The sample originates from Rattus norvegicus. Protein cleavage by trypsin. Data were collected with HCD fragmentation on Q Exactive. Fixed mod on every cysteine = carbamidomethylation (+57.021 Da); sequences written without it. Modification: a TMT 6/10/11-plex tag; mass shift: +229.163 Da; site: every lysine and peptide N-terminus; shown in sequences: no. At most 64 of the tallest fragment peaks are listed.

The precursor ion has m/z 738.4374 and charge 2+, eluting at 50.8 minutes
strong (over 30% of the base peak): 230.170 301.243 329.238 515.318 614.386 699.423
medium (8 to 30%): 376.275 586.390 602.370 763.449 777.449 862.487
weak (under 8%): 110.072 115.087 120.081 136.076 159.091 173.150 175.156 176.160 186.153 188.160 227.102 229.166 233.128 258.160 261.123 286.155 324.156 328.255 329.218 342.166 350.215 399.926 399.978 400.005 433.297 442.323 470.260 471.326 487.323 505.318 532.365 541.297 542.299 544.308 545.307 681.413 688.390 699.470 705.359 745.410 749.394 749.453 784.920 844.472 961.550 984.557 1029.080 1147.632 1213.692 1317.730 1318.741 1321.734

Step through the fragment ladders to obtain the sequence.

The neutral mass of the precursor (m/z 738.4374, 2+) is 1474.860 Da.

y series | from C-terminus | start H2O + H+ (19.018):
y1 376.275: +357.257 = K(+229.16)
y2 505.318: +129.043 = E
y3 602.370: +97.052 = P
y4 699.423: +97.053 = P
y5 862.487: +163.064 = Y
y6 961.550: +99.063 = V
y7 1147.632: +186.082 = W
Difference between MH+ and the last y ion: 328.24 = V with the terminal +229.16

b ladder from the N-terminus, baseline proton = 1.007:
b1 329.238: +328.231 = V with the terminal +229.16
b2 515.318: +186.080 = W
b3 614.386: +99.068 = V
b4 777.449: +163.063 = Y

VWVYPPEK is the matched peptide, and its calculated mass is 1474.859 Da.

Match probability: 0.99
Peak assignments:
m/z 699.423: y(4)
m/z 230.170: whole tag
m/z 329.238: b(1)
m/z 515.318: b(2)
m/z 614.386: b(3)
m/z 301.243: a(1)
m/z 602.370: y(3)
m/z 376.275: y(1)
m/z 777.449: b(4)
m/z 862.487: y(5)
m/z 586.390: a(3)
m/z 350.215: y(4)++
m/z 1147.632: y(7)
m/z 749.453: a(4)
m/z 487.323: a(2)
m/z 258.160: internal WV-CO
m/z 286.155: internal WV
m/z 136.076: Imm-Y
m/z 505.318: y(2)
m/z 961.550: y(6)
m/z 844.472: y(5)-H2O
m/z 261.123: internal YP
m/z 233.128: internal YP-CO
m/z 159.091: Imm-W
m/z 227.102: internal PE
m/z 324.156: internal PPE
m/z 681.413: y(4)-H2O